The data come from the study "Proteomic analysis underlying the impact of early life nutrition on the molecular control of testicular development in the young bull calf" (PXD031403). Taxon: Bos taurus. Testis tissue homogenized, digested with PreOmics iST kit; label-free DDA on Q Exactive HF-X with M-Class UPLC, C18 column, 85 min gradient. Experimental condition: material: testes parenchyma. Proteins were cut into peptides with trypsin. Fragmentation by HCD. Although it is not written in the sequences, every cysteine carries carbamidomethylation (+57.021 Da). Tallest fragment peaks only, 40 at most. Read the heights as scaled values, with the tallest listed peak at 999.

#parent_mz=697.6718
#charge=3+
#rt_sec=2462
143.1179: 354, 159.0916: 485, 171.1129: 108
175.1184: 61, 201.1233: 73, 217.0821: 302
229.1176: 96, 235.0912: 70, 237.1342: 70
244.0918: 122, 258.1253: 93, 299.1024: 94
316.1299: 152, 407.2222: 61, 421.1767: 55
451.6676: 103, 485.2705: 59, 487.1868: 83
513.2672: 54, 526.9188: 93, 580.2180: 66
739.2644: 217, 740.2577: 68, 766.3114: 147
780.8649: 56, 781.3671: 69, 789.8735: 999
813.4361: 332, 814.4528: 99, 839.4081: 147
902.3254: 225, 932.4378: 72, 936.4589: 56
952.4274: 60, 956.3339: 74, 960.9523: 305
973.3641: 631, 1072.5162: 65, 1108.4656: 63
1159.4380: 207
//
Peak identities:
ion	m/z
y1 +R	175.1184
y6	813.4361
y6 2+	407.2222
y9 +GSD	1072.5162
y14 2+	789.8735
y15 2+ +V	839.4081
y17 2+ +GE	932.4378
y18 2+ +G	960.9523
b2 +GL	171.1129
b6	513.2672
y14-H2O 2+	780.8649
y14-NH3 2+	781.3671
a2	143.1179
a6	485.2705
internal EV-CO	201.1233
internal EV	229.1176
internal GGE	244.0918
Top hit: GLGGEVPGSHQGSDPYHQLR
Assignment confidence: good
Chemical formula: C89H135N29O30
Calculated mass: 2089.9930 Da
Mass error: +0.3 ppm
Explained intensity: 46%
Bond coverage: 7 of 19
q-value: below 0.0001
Source protein: Transmembrane protein 205 (TMEM205, Q32L10)
Protein's organism: Bos taurus
Precursor neutral mass: 2089.994 Da
Stretches of unproven order: G1-L2, G4-E5, P7-Q11, G12-D14, P15-L19